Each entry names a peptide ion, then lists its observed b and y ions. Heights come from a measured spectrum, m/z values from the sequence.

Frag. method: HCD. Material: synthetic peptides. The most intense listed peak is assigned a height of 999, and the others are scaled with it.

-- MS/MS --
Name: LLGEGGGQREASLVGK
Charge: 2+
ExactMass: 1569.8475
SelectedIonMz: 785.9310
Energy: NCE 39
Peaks
147.113: 280 (y(1)); 204.134: 999 (y(2));
227.175: 320 (b(2)); 284.197: 160 (b(3));
303.203: 290 (y(3)); 413.239: 30 (b(4));
416.287: 30 (y(4)); 503.319: 40 (y(5));
534.775: 20 (b(11)^2); 551.304: 20 (y(11)^2);
574.356: 30 (y(6)); 579.815: 30 (y(12)^2);
672.847: 50 (y(14)^2); 729.389: 40 (y(15)^2);
859.500: 20 (y(8)); 868.464: 40 (b(9));
997.506: 70 (b(10)); 1044.580: 30 (y(10));
1068.543: 40 (b(11)); 1101.601: 60 (y(11));
1155.575: 300 (b(12)); 1158.623: 300 (y(12));
1268.659: 220 (b(13)); 1287.665: 70 (y(13));
1344.687: 450 (y(14)); 1367.728: 60 (b(14));
1424.749: 30 (b(15)); 1457.771: 50 (y(15))

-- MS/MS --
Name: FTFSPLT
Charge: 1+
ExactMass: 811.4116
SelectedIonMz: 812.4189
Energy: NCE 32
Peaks
233.150: 130 (y(2)); 249.123: 270 (b(2));
330.202: 999 (y(3)); 396.192: 50 (b(3));
417.234: 280 (y(4)); 483.224: 120 (b(4));
564.303: 20 (y(5)); 580.277: 50 (b(5));
693.361: 50 (b(6))

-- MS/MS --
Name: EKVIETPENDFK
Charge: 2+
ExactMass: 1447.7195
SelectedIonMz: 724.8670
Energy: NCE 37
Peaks
147.113: 190 (y(1)); 258.145: 476 (b(2));
294.181: 523 (y(2)); 357.213: 999 (b(3));
409.208: 174 (y(3)); 470.297: 95 (b(4));
523.251: 333 (y(4)); 599.340: 32 (b(5));
652.294: 63 (y(5)); 700.388: 16 (b(6));
749.346: 904 (y(6)); 850.394: 317 (y(7));
979.437: 190 (y(8)); 1092.521: 238 (y(9));
1191.589: 95 (y(10))

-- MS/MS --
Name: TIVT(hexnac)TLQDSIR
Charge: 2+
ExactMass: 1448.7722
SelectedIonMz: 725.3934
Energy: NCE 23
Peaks
175.119: 80 (y(1)); 215.139: 999 (b(2));
288.203: 30 (y(2)); 314.207: 539 (b(3));
375.235: 90 (y(3)); 490.262: 140 (y(4));
618.321: 380 (y(5)); 731.405: 350 (y(6));
832.466: 410 (b(6))

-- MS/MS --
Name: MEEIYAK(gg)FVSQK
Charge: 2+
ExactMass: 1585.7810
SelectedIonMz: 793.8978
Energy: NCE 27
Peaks
147.113: 140 (y(1)); 261.090: 430 (b(2));
362.203: 320 (y(3)); 390.133: 769 (b(3));
461.272: 160 (y(4)); 503.217: 150 (b(4));
608.340: 230 (y(5)); 663.856: 140 (y(10)^2);
728.378: 120 (y(11)^2); 850.478: 260 (y(6));
921.515: 559 (y(7)); 979.455: 100 (b(7));
1084.579: 999 (y(8)); 1197.663: 200 (y(9));
1225.592: 100 (b(9)); 1326.705: 270 (y(10))

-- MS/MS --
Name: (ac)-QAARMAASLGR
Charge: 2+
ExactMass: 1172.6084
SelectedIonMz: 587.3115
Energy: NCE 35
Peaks
175.119: 999 (y(1)); 232.140: 140 (y(2));
242.114: 599 (b(2)); 313.151: 130 (b(3));
345.224: 80 (y(3)); 432.257: 120 (y(4));
466.758: 100 (y(9)^2); 469.252: 200 (b(4));
502.277: 100 (y(10)^2); 503.294: 320 (y(5));
574.331: 519 (y(6)); 671.329: 150 (b(6));
705.371: 749 (y(7)); 742.366: 250 (b(7));
829.398: 490 (b(8)); 932.509: 80 (y(9));
942.483: 260 (b(9)); 999.504: 370 (b(10))

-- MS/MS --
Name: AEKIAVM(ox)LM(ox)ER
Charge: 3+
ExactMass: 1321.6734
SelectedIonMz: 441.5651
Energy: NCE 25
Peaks
175.119: 90 (y(1)); 201.087: 290 (b(2));
226.102: 20 (y(3)^2); 282.644: 100 (y(4)^2);
304.162: 180 (y(2)); 306.689: 50 (b(6)^2);
329.182: 40 (b(3)); 356.162: 220 (y(5)^2);
380.207: 240 (b(7)^2); 405.696: 120 (y(6)^2);
441.215: 110 (y(7)^2); 451.197: 500 (y(3));
497.757: 30 (y(8)^2); 513.303: 400 (b(5));
561.804: 859 (y(9)^2); 564.281: 999 (y(4));
612.372: 460 (b(6)); 626.325: 350 (y(10)^2);
711.316: 440 (y(5)); 759.407: 130 (b(7));
810.385: 60 (y(6)); 872.491: 20 (b(8));
881.422: 130 (y(7)); 994.506: 50 (y(8))

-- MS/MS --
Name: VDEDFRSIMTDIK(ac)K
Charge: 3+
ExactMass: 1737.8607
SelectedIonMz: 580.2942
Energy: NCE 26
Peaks
147.113: 40 (y(1)); 215.103: 150 (b(2));
317.218: 50 (y(2)); 323.692: 10 (y(5)^2);
344.145: 10 (b(3)); 389.212: 20 (y(6)^2);
430.302: 50 (y(3)); 545.329: 30 (y(4));
567.321: 20 (y(9)^2); 640.855: 220 (y(10)^2);
646.377: 110 (y(5)); 698.369: 160 (y(11)^2);
762.890: 669 (y(12)^2); 777.417: 100 (y(6));
820.403: 999 (y(13)^2); 849.374: 30 (b(7));
962.458: 40 (b(8))

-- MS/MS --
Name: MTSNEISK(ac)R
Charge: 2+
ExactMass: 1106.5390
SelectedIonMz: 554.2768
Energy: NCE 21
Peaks
175.119: 100 (y(1)); 233.095: 599 (b(2));
320.127: 30 (b(3)); 345.224: 90 (y(2));
394.717: 20 (y(6)^2); 432.257: 719 (y(3));
434.170: 70 (b(4)); 438.233: 260 (y(7)^2);
488.757: 310 (y(8)^2); 545.341: 549 (y(4));
563.213: 250 (b(5)); 674.383: 250 (y(5));
676.297: 110 (b(6)); 763.329: 10 (b(7));
788.426: 230 (y(6)); 875.458: 999 (y(7));
933.435: 20 (b(8)); 976.506: 260 (y(8))

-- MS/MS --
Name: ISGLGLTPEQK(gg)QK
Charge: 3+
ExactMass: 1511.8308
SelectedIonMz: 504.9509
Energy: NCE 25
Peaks
147.113: 40 (y(1)); 201.123: 240 (b(2));
258.145: 90 (b(3)); 275.171: 40 (y(2));
371.229: 30 (b(4)); 428.250: 160 (b(5));
436.235: 789 (y(6)^2); 486.759: 170 (y(7)^2);
517.309: 80 (y(3)); 541.334: 150 (b(6));
543.301: 30 (y(8)^2); 571.812: 170 (y(9)^2);
628.354: 80 (y(10)^2); 642.382: 60 (b(7));
645.368: 110 (y(4)); 656.865: 320 (y(11)^2);
700.381: 619 (y(12)^2); 774.410: 70 (y(5));
871.463: 999 (y(6)); 972.511: 270 (y(7));
1085.595: 30 (y(8)); 1142.616: 40 (y(9))

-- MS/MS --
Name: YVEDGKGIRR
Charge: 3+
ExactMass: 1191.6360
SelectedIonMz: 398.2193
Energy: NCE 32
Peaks
175.119: 250 (y(1)); 263.139: 40 (b(2));
315.214: 40 (y(5)^2); 343.725: 999 (y(6)^2);
401.238: 270 (y(7)^2); 465.759: 859 (y(8)^2);
501.326: 70 (y(4)); 515.294: 519 (y(9)^2);
801.469: 20 (y(7))